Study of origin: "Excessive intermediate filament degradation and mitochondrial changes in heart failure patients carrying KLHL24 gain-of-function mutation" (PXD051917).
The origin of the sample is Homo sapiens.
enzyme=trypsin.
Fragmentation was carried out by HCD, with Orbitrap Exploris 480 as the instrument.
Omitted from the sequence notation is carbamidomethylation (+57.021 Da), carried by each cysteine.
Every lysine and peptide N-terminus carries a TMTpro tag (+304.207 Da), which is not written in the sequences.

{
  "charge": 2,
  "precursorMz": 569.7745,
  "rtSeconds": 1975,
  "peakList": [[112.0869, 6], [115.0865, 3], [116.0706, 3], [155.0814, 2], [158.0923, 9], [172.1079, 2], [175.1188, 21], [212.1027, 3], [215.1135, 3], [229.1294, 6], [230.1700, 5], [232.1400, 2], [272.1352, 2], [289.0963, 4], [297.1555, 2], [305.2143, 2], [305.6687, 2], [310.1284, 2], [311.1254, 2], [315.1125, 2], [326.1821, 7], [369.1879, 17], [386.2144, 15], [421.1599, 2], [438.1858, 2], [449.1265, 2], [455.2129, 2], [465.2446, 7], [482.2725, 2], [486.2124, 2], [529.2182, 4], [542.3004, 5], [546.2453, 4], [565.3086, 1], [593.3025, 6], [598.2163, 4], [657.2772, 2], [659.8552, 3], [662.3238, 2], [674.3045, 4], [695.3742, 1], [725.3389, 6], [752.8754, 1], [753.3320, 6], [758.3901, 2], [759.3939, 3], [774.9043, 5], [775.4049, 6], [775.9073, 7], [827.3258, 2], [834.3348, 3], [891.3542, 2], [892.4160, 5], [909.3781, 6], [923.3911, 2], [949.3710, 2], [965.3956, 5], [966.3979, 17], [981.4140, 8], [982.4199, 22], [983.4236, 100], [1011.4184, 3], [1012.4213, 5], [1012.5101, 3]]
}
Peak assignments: 112.0869 is imm R-NH3 | 158.0923 is y1-NH3 | 175.1188 is y1 | 212.1027 is internal PGG | 215.1135 is y2-NH3 | 232.1400 is y2 | 272.1352 is y3-NH3 | 305.2143 is whole tag | 315.1125 is internal CPG | 369.1879 is y4-NH3 | 386.2144 is y4 | 465.2446 is b1 | 529.2182 is y5-NH3 | 546.2453 is y5 | 565.3086 is a2 | 593.3025 is b2 | 657.2772 is y6-NH3 | 674.3045 is y6 | 725.3389 is a3 | 753.3320 is b3
Top candidate: CQCPGGR (0.99)
Molecular formula: C38[13C]7H76N14[15N]2O14S2
Calculated monoisotopic mass: 1137.5344 Da
Error: +0.1 ppm
Share of listed intensity explained: 30%
Backbone bonds with an ion: 5 of 6
Protein match: Laminin subunit alpha-5 (LAMA5, O15230)
Residues: 2117-2123
Residues the ladder does not order: P4-G5